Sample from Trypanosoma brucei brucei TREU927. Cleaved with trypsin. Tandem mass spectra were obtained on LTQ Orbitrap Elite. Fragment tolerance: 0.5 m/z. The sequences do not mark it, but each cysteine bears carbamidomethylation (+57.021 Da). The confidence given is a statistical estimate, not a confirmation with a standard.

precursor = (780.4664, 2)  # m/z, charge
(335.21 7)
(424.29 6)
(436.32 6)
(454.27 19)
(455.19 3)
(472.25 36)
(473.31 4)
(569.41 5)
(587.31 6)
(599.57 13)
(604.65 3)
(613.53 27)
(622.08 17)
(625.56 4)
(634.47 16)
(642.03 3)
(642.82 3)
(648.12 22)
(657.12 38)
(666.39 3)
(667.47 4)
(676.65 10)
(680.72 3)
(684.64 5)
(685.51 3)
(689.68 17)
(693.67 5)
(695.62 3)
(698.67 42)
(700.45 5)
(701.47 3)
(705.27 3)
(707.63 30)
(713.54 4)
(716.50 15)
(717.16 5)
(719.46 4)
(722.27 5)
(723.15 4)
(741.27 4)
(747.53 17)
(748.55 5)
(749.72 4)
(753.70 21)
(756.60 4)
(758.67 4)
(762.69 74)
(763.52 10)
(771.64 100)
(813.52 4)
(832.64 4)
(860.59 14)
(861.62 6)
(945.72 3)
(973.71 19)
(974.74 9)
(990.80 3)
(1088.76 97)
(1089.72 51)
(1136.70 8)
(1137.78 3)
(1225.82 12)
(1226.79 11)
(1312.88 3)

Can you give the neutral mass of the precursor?
The neutral mass is 1558.918 Da, from (m/z − 1.00728) × 2.

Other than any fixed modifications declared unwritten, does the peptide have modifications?
No.

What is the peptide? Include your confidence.
* LGPRPLIILDHSTK (0.99)

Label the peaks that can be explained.
precursor-H2O^2+: 771.64
b10: 1088.76
b10 isotope: 1089.72
b12^2+: 657.12
y4: 472.25
b13^2+: 707.63
b11^2+: 613.53
b12-H2O^2+: 648.12
y4-H2O: 454.27
b9: 973.71
b7: 747.53
b6: 634.47
b8: 860.59
b11: 1225.82
b11 isotope: 1226.79
b9 isotope: 974.74
y10: 1136.70
y3: 335.21
y5: 587.31
b8 isotope: 861.62
b4: 424.29
b7 isotope: 748.55
y6: 700.45
y7: 813.52
y4 isotope: 473.31
a8: 832.64
y10 isotope: 1137.78
y12^2+: 695.62
b12: 1312.88
a9: 945.72
y6 isotope: 701.47

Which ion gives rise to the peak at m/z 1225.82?
The peak at m/z 1225.82 belongs to b11, i.e. the first 11 residues (LGPRPLIILDH), charge 1+.

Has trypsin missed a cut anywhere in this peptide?
Zero missed sites.